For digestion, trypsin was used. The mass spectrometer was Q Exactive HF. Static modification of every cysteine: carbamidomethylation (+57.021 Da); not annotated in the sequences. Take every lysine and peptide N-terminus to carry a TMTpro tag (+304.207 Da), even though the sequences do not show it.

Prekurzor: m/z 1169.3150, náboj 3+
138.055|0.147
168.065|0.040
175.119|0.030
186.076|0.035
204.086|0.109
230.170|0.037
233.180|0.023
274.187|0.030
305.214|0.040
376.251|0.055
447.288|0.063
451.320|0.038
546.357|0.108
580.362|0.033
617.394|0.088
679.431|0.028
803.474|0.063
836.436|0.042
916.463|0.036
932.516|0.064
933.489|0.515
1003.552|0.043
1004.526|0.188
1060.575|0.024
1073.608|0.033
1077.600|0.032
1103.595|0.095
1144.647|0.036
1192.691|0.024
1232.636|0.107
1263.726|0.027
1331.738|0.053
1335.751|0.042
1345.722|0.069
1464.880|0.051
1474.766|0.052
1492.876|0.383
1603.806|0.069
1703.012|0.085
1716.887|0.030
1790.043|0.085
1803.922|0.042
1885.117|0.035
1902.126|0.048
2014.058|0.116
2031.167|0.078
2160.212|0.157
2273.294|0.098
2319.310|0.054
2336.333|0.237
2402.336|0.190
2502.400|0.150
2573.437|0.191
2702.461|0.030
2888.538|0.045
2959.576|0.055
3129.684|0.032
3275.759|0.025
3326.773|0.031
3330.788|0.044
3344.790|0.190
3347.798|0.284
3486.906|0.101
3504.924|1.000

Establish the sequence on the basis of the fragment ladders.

Charge 3+ and m/z 1169.3150 put the neutral mass of the precursor at 3504.923 Da.

The y ladder begins at 19.018 (water plus a proton) and is read from the C-terminus:
y1 175.119: +156.101 = R
y2 274.187: +99.068 = V
y 836.436: +562.249 = a gap (residues unknown)
y 933.489: +97.053 = P
y 1004.526: +71.037 = A
y 1103.595: +99.069 = V
y 1232.636: +129.041 = E
y 1345.722: +113.086 = L/I
y 1474.766: +129.044 = E
y 1603.806: +129.040 = E
y 1716.887: +113.081 = L/I
y 1803.922: +87.035 = S
y 2014.058: +210.136 = a gap that could be L/I + P
From the end of the y ladder to the whole peptide (MH+): 1491.87 = a gap (residues unknown)

Starting from a proton (1.007), the b series reads from the N-terminus:
b1 376.251: +375.244 = A with the terminal +304.21
b2 447.288: +71.037 = A
b3 546.357: +99.069 = V
b4 617.394: +71.037 = A
b5 803.474: +186.080 = W
b6 932.516: +129.042 = E
b7 1003.552: +71.036 = A
b8 1060.575: +57.023 = G
b9 1492.876: +432.301 = K(+304.21)
b11 1703.012: +210.136 = a gap that could be L/I + P
b12 1790.043: +87.031 = S
b 2502.400: +712.357 = a gap (residues unknown)
b 2573.437: +71.037 = A

Together the steps give AAVAWEAGK[gap 210.136]SLEELEVAP[gap 562.249]VR, with each open stretch written as its mass. Each L may be isoleucine.

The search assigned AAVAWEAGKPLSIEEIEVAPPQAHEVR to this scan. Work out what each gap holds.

210.136 Da is PL, whose residues add up to 210.137.
562.249 Da is PQAHE, whose residues add up to 562.250.
Its calculated mass is 3504.923 Da, and the precursor gives 3504.923.

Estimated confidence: firm, 99%
Assigned peaks: 175.119 -> y1, 274.187 -> y2, 836.436 -> y7, 933.489 -> y8, 1004.526 -> y9, 1103.595 -> y10, 1232.636 -> y11, 1345.722 -> y12, 1474.766 -> y13, 1603.806 -> y14, 1716.887 -> y15, 1803.922 -> y16, 2014.058 -> y18, 376.251 -> b1, 447.288 -> b2, 546.357 -> b3, 617.394 -> b4, 803.474 -> b5, 932.516 -> b6, 1003.552 -> b7, 1060.575 -> b8, 1492.876 -> b9, 1703.012 -> b11, 1790.043 -> b12, 2502.400 -> b18, 2573.437 -> b19, 1335.751 -> b20++, 916.463 -> y8-NH3, 1885.117 -> b13-H2O, 1464.880 -> a9, 305.214 -> intact tag